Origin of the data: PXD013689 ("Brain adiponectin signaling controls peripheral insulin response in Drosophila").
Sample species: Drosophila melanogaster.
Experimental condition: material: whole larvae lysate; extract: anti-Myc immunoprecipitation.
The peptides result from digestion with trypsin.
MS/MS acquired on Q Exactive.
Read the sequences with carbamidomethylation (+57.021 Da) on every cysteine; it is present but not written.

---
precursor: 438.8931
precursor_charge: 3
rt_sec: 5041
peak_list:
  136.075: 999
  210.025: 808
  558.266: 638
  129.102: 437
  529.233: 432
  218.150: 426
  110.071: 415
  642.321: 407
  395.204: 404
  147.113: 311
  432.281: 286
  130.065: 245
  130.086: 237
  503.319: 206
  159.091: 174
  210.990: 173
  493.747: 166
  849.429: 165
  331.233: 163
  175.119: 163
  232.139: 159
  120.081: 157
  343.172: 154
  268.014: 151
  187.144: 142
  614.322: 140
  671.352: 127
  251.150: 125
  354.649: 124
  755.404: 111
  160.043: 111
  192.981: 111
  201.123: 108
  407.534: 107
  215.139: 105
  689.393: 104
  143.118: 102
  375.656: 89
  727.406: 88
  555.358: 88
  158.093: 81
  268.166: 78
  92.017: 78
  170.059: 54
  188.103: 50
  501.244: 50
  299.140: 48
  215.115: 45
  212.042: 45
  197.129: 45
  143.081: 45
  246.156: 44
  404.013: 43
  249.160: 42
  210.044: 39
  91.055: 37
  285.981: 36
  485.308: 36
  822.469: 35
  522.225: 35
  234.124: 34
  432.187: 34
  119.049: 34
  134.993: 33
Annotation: 110.071 -> immonium H, 129.102 -> y1-H2O, 130.086 -> y1-NH3, 147.113 -> y1, 159.091 -> immonium W, 188.103 -> a2, 201.123 -> y2-NH3, 218.150 -> y2, 331.233 -> y3, 432.281 -> y4, 485.308 -> y5-H2O, 493.747 -> y8^2, 503.319 -> y5, 689.393 -> y6, 849.429 -> y7
Peptide: NTLHCWATIAK - almost certain, 99%
Elemental formula: C58H91N17O16S | Error: +1.8 ppm | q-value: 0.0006 | Protein: ADP,ATP carrier protein (sesB, Q26365) | Protein positions: 267-277 | Taxon: Drosophila melanogaster | Residues the ladder does not order: N1-L3